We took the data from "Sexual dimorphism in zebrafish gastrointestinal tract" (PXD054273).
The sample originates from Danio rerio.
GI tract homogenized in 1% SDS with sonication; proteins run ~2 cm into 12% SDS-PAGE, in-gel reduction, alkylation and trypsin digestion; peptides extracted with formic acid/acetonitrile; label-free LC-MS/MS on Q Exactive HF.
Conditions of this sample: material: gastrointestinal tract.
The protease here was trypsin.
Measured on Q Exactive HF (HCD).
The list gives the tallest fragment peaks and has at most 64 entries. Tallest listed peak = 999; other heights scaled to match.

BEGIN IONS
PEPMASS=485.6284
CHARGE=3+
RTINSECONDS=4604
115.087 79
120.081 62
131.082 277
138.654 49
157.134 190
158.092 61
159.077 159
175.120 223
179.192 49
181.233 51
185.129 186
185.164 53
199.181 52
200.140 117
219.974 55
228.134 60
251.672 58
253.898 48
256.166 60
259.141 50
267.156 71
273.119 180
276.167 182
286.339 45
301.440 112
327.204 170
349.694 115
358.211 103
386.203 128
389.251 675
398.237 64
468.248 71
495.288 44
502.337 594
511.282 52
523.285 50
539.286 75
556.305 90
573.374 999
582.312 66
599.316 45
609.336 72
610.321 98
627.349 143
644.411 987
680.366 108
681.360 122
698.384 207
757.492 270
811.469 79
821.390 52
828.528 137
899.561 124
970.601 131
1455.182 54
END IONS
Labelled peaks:
131.08 a2
157.13 int(AL-CO)
158.09 y1-NH3
159.08 b2
175.12 y1
185.13 int(AL)
200.14 int(NL-CO)
228.13 int(NL)
251.67 y4 2+
256.17 int(AAL)
259.14 y2-NH3
273.12 b3
276.17 y2
327.20 int(NLV)
358.21 a4
386.20 b4
389.25 y3
398.24 int(ANLV)
468.25 b5-NH3
502.34 y4
539.29 b6-NH3
556.31 b6
573.37 y5
609.34 b7-H2O
610.32 b7-NH3
627.35 b7
644.41 y6
680.37 b8-H2O
681.36 b8-NH3
698.38 b8
757.49 y7
811.47 b9
828.53 y8
899.56 y9
970.60 y10
Candidate peptides: {"SANLVAAALAAILTR": "99%"}
Modified residues: none
Theoretical neutral mass: 1453.8617 Da
Explained intensity: 86%
Backbone bonds with an ion: 13 of 14
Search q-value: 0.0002
Source protein: Hexokinase-2 (hkdc1, B8A5H6)
Measured neutral mass: 1453.863 Da
Residues the ladder does not order: S1-A2